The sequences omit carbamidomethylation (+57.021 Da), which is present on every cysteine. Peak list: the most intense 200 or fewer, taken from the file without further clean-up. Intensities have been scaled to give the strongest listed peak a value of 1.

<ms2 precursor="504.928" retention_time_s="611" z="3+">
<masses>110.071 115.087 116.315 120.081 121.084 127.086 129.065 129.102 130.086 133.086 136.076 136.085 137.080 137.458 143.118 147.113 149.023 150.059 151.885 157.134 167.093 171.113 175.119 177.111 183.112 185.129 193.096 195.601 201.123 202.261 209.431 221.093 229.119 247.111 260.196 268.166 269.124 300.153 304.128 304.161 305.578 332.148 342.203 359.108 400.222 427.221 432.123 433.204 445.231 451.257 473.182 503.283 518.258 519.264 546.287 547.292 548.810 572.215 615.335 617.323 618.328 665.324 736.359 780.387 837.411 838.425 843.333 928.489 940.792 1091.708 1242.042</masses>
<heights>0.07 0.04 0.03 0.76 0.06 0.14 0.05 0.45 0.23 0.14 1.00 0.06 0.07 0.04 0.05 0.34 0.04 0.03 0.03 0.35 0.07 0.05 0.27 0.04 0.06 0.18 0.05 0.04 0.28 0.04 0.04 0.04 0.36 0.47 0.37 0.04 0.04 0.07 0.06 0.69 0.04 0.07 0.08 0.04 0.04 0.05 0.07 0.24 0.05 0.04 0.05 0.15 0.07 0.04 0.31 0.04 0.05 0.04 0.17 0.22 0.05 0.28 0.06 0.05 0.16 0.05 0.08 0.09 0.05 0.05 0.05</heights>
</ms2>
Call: ALQSYLGYALEER
Posterior probability: 99%
Modifications: none | Molecular formula: C68H105N17O22 | Bonds covered: 9 of 12 | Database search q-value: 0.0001
Annotated peaks:
136.076,Imm-Y
137.080,Imm-Y 13C
157.134,a2
175.119,y1
185.129,b2
304.161,y2
400.222,b4
433.204,y3
546.287,y4
547.292,y4 13C
617.323,y5
618.328,y5 13C
780.387,y6
837.411,y7

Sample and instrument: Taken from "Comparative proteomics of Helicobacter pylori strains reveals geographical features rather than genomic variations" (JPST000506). Digestion of the proteins employed trypsin.